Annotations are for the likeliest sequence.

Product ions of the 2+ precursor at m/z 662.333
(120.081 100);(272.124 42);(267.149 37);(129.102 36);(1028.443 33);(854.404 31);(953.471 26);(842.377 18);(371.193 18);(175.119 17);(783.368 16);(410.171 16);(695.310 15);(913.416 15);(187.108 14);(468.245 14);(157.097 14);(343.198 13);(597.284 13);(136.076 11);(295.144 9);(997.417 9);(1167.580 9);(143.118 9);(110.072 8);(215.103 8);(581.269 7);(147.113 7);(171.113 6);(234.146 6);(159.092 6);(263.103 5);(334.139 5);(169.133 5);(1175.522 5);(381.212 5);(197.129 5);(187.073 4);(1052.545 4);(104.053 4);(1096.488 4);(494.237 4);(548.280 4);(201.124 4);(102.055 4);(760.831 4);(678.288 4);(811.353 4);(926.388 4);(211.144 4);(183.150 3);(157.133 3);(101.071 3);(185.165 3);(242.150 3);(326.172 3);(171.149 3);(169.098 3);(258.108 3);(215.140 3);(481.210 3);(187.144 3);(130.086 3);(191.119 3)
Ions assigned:
immonium F: 120.081
b3+: 272.124
a2+: 129.102
y7+: 854.404
y8+: 953.471
b4+: 371.193
y6+: 783.368
internal VD-CO: 187.108
y4+: 468.245
b2+: 157.097
a4+: 343.198
y5+: 597.284
y10+: 1167.580
internal VA-CO: 143.118
internal VD: 215.103
y1+: 147.113
internal VA: 171.113
y2+: 234.146
immonium W: 159.092
y3+: 381.212
y9+: 1052.545
immonium E: 102.055
y1-NH3+: 130.086
Plausible peptides: {"GVDVVAWESFSK": 0.99}
PTMs: none
Elemental formula: C61H90N14O19
Calculated monoisotopic mass: 1322.6507 Da
Share of listed intensity explained: 57%
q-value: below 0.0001
Residues whose order the peaks leave open: G1-V2

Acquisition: The sample analysed here came from Methylocystis hydrogenophila. The sample: strain: SC2; material: cells. Digestion protease: trypsin. Measurements were performed with Q Exactive as the instrument.